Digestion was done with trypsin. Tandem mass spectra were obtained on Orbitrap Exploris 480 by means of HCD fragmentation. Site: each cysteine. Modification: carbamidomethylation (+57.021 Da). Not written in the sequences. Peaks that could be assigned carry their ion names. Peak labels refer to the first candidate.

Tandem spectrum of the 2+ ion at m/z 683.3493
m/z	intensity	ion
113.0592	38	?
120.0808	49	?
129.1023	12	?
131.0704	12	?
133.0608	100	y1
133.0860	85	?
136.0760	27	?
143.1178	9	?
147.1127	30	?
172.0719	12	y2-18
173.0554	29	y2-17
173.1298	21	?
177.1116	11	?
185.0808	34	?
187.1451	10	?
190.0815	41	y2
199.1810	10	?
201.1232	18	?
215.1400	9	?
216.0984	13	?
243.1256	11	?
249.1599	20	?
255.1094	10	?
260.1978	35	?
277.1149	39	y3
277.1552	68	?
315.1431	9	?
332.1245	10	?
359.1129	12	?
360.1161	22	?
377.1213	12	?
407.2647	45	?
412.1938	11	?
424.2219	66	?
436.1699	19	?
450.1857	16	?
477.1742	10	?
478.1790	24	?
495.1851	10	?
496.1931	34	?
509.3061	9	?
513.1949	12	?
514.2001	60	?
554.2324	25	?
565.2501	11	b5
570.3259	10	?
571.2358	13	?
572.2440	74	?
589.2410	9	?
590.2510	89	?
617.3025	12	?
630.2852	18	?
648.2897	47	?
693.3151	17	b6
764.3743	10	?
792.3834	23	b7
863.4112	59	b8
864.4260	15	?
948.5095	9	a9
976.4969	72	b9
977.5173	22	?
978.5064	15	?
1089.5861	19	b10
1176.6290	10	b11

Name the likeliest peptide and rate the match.
GSHPWQVALLSGN (prob. 0.99)

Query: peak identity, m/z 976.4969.
The peak at m/z 976.4969 comes from b9, that is, the first 9 residues (GSHPWQVAL), charge 1+.

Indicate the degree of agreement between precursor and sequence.
That is an error of +0.3 ppm, since the calculated m/z is 683.3491.

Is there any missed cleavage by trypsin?
Missed sites: 0.